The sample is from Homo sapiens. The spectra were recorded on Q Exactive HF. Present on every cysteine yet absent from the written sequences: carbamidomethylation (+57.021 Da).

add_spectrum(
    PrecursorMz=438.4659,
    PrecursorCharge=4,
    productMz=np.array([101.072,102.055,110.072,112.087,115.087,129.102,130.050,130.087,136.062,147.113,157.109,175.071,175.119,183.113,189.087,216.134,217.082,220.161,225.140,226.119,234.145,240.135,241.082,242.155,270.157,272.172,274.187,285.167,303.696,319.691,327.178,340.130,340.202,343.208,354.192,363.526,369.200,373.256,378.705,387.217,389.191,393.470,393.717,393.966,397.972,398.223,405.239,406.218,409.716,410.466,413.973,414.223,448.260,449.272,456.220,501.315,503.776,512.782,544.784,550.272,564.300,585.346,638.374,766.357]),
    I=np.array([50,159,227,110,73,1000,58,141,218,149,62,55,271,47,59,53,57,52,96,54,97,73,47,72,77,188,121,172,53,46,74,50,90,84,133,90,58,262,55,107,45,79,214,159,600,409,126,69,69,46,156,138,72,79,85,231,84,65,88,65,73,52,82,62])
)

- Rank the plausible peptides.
  RQS[Phospho]M[Oxidation]KEKEHQVVR
Match probability: 99%

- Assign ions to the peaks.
  101.07 [immonium Q], 102.06 [immonium E], 110.07 [immonium H], 112.09 [immonium R-NH3], 157.11 [y1-H2O+], 175.12 [y1+], 274.19 [y2+], 285.17 [b2+], 319.69 [y5++], 354.19 [b3-H3PO4+], 373.26 [y3+], 413.97 [prec-H3PO4++++], 414.22 [prec-H3PO4++++ isotope], 448.26 [y7++], 501.32 [y4+], 503.78 [y8-H2O++], 512.78 [y8++], 638.37 [y5+]

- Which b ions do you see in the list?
  b2.

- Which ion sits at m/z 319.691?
  Identity of m/z 319.691: y5++ - the last 5 residues (HQVVR), charge 2+.

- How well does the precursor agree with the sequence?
  By calculation the m/z is 438.4659, which means an error of 0.0 ppm.